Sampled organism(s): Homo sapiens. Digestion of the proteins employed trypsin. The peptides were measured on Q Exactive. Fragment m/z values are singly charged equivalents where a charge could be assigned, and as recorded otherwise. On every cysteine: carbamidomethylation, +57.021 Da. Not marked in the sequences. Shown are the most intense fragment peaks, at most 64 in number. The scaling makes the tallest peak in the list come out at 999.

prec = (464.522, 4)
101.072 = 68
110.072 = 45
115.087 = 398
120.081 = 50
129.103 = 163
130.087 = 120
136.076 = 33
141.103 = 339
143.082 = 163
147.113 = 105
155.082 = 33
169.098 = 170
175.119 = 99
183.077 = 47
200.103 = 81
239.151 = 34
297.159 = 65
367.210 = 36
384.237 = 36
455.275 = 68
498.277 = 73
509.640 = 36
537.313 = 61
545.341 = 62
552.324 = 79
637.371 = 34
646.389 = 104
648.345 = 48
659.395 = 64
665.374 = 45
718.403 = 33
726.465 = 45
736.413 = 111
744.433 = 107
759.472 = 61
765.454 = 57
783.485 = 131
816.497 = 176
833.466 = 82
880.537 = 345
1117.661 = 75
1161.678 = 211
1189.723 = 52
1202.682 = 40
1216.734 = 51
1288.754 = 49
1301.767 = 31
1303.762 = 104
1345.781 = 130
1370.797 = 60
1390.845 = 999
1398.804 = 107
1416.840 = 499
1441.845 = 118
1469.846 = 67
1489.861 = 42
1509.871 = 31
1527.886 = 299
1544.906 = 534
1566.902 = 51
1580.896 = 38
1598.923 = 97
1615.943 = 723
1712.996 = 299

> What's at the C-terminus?
Lysine, i.e. K.

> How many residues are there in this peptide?
18 amino acid residues.

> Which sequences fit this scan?
- AAPAQVRPPSPGNIRPVK (0.99)

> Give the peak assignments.
imm Q = 101.072; a2 = 115.087; y1-H2O = 129.103; y1-NH3 = 130.087; internal-AP-CO = 141.103; b2 = 143.082; y1 = 147.113; internal-PG = 155.082; internal-AP = 169.098; internal-AQ = 200.103; internal-PAQ = 297.159; internal-QVR = 384.237; internal-AQVR = 455.275; internal-PAQVR = 552.324; y12++ = 659.395; y6 = 726.465; y7 = 783.485; y8 = 880.537; y11 = 1161.678; y13 = 1416.840; y14-NH3 = 1527.886; y14 = 1544.906; y15-NH3 = 1598.923; y15 = 1615.943; y16 = 1712.996

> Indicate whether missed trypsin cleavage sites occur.
No.

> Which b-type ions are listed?
b2.

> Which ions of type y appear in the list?
y1, y6, y7, y8, y11, y12, y13, y14, y15 and y16.